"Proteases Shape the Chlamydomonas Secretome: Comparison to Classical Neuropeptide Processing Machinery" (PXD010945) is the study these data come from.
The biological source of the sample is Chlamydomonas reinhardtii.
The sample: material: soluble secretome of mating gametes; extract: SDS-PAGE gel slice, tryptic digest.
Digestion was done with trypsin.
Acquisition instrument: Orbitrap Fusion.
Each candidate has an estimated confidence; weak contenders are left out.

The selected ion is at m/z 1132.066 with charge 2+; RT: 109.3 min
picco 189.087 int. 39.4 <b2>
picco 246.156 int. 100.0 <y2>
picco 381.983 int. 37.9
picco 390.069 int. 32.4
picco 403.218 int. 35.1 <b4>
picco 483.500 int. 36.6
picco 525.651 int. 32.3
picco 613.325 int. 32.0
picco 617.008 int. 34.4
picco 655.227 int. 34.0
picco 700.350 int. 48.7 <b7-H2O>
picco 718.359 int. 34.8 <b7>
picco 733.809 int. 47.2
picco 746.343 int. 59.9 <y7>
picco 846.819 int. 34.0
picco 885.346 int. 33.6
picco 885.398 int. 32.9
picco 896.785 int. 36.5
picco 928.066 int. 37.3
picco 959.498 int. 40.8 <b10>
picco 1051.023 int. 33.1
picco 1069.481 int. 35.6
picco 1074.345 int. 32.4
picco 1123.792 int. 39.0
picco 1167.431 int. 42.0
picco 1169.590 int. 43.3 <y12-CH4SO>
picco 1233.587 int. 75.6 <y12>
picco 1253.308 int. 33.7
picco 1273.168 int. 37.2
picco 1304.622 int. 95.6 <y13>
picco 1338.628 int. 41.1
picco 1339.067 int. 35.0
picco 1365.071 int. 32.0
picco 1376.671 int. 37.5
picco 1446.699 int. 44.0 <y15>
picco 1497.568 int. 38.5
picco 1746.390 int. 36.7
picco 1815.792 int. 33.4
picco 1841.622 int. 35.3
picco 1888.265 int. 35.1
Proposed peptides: {"STLTDSLVAAAGIM[Oxidation]AVEQAGDAR": 0.90}
Modifications: oxidation on M14; Matched intensity: 37%; Bond coverage: 8 of 22; Source protein: Elongation factor Tu, chloroplastic (CHLRE_12g516200v5, A8JHX9); Position in protein: 33-55; Observed mass: 2262.117 Da; Residues the ladder does not order: S1-T2, L3-T4, D5-L7, G12-V16, E17-D21, A22-R23